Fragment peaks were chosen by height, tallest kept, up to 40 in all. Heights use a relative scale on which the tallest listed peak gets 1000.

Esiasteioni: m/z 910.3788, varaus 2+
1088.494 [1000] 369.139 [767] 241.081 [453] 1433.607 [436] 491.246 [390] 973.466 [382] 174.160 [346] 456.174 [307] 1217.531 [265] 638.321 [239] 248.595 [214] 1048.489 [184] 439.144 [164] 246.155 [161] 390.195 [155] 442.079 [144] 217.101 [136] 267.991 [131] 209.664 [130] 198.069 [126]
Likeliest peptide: EEQSEEN[Deamidated]TSFFTNEK - confident, 99%
Modifications: deamidation on N7 | Calculated monoisotopic mass: 1818.7432 Da | Precursor mass error: -0.1 ppm | Bonds covered: 7 of 14 | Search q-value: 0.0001
Fragment assignments:
241.08,b2-H2O
369.14,b3-H2O
390.20,y3
456.17,b4-H2O
491.25,y4
638.32,y5
973.47,y8
1088.49,y9
1217.53,y10
1433.61,y12

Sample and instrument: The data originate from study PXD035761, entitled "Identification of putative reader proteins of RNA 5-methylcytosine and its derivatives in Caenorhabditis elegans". Taxon: Caenorhabditis elegans. The proteins underwent trypsin digestion. Instrument used: Q Exactive. The software merged each recognised isotope cluster into one peak at charge 1.